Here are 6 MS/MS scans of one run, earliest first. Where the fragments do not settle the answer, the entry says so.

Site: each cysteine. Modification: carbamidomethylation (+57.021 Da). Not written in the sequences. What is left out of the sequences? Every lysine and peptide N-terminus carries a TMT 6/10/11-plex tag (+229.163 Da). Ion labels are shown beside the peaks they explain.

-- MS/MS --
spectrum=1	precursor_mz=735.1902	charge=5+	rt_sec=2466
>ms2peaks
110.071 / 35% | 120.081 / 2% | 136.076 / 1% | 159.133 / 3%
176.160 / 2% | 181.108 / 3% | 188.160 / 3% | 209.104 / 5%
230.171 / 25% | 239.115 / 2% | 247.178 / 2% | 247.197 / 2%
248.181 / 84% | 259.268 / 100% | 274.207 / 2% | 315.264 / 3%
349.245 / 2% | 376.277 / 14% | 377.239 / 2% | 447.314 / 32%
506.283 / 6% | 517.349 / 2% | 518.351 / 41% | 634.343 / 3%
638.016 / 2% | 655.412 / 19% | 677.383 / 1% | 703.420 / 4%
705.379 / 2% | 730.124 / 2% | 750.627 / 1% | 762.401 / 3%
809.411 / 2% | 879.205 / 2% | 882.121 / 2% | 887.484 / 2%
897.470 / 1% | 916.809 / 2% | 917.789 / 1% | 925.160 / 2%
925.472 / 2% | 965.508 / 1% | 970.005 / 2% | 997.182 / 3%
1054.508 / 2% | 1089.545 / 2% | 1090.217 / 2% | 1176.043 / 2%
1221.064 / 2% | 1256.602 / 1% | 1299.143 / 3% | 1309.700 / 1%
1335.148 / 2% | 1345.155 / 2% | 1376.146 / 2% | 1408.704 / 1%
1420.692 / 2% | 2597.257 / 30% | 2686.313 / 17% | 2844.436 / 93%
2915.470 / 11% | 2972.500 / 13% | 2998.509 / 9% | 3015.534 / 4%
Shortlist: no peptide assigned

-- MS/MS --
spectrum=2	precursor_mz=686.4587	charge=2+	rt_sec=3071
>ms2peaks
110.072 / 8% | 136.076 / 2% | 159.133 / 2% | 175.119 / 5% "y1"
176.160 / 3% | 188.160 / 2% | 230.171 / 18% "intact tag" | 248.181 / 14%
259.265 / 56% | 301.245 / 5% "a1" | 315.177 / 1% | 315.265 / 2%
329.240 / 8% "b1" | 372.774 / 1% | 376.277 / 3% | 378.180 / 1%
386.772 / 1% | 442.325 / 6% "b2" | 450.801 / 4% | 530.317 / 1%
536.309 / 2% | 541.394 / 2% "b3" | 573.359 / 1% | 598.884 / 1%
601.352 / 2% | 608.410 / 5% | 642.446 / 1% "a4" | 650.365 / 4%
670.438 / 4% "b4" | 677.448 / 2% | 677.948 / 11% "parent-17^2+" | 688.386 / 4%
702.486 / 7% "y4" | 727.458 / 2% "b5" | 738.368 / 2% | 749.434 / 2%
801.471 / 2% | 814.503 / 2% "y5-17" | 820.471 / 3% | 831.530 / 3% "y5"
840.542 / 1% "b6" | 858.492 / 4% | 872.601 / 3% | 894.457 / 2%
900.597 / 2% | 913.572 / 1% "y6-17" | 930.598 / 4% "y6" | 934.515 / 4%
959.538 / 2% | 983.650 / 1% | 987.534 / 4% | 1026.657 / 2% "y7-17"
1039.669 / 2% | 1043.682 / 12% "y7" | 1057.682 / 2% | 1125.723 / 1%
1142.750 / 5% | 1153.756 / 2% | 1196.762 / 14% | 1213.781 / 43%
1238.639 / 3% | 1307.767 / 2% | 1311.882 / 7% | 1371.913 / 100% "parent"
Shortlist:
- VLVEGLKR (prob. 0.98)
Precursor mass error: +1.0 ppm
Stretches of unproven order: none

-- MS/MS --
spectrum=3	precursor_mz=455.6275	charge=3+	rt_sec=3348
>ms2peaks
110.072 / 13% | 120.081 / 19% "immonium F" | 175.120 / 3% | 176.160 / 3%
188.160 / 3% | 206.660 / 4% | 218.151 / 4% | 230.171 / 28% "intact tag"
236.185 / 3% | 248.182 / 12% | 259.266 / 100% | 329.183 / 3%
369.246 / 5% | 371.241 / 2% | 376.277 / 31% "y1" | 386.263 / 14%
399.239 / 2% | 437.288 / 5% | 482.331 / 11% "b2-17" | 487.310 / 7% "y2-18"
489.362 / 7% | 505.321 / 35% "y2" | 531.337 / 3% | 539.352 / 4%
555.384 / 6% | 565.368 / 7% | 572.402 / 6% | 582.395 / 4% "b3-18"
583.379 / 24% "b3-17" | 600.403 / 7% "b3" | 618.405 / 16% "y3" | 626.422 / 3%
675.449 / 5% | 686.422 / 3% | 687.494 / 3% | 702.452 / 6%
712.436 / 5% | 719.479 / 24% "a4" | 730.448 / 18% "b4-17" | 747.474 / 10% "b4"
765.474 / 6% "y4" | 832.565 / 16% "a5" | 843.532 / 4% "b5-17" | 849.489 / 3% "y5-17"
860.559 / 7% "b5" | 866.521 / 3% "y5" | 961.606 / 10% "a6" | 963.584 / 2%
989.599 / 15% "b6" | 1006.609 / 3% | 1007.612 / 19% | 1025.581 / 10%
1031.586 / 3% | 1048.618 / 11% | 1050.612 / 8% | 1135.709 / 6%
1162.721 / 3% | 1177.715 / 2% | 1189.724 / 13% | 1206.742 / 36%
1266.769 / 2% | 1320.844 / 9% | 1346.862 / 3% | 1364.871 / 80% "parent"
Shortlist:
- RITFLEK (prob. 0.95)
Precursor mass error: +1.0 ppm
Stretches of unproven order: R1-I2

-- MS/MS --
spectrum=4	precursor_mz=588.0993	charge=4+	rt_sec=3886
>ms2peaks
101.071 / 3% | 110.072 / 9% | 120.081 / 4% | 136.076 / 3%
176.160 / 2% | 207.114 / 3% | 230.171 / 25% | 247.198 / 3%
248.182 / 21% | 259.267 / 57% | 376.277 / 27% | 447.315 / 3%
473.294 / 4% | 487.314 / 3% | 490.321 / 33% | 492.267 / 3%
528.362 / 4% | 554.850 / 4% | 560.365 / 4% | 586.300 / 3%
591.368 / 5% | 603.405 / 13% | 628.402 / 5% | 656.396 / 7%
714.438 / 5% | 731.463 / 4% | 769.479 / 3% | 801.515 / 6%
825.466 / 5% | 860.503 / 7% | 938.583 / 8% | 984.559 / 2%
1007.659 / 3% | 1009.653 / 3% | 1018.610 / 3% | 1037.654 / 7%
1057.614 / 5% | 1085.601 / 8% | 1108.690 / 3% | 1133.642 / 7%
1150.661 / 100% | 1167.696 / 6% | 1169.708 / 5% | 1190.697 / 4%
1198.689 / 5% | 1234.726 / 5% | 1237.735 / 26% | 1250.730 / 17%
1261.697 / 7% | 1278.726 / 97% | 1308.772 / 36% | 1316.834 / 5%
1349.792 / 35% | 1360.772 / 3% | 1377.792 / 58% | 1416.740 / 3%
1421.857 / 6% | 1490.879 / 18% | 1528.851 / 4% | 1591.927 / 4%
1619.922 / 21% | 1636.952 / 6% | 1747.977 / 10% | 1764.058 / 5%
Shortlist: not identified

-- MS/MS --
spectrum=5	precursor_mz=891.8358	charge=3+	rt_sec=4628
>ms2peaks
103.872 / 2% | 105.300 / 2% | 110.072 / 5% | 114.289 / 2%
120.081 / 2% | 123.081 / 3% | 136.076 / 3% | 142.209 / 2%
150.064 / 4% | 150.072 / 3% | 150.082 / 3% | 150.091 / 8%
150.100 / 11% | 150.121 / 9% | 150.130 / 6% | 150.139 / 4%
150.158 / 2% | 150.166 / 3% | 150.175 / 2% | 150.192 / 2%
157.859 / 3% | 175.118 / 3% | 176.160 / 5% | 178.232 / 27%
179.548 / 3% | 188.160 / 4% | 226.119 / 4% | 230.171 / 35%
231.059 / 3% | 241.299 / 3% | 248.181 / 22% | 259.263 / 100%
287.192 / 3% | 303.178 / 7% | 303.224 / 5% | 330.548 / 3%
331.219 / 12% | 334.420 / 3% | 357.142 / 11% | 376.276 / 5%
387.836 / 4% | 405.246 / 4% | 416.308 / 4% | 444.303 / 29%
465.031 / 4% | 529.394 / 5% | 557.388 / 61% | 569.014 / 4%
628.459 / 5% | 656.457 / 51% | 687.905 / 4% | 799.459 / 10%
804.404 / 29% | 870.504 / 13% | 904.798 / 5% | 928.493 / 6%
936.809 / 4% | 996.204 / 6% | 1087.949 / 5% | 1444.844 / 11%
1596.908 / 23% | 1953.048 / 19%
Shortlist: no reliable match

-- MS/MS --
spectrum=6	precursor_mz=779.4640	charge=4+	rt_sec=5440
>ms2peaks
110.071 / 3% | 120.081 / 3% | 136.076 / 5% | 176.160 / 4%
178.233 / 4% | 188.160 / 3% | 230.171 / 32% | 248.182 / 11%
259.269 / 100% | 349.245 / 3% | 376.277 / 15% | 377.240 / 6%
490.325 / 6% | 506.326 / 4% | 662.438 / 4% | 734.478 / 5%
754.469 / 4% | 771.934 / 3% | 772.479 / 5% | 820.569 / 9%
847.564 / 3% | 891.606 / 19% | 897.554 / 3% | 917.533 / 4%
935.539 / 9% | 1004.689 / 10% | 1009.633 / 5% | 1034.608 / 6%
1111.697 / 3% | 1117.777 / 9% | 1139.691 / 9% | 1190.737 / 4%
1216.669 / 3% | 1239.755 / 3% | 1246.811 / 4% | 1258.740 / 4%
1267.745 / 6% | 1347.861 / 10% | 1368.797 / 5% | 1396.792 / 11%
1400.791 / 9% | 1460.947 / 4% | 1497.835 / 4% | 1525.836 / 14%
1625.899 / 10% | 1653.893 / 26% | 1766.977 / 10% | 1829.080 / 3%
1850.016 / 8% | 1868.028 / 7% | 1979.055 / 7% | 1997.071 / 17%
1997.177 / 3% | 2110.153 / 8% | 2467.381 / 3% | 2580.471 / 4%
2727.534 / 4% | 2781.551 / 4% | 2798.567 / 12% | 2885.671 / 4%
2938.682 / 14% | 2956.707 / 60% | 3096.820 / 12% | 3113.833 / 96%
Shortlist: no confident match

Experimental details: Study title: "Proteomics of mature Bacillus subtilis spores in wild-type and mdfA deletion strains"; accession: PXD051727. Sample: Bacillus subtilis PY79. The peptides come from proteins digested with trypsin. The data come from Orbitrap Fusion.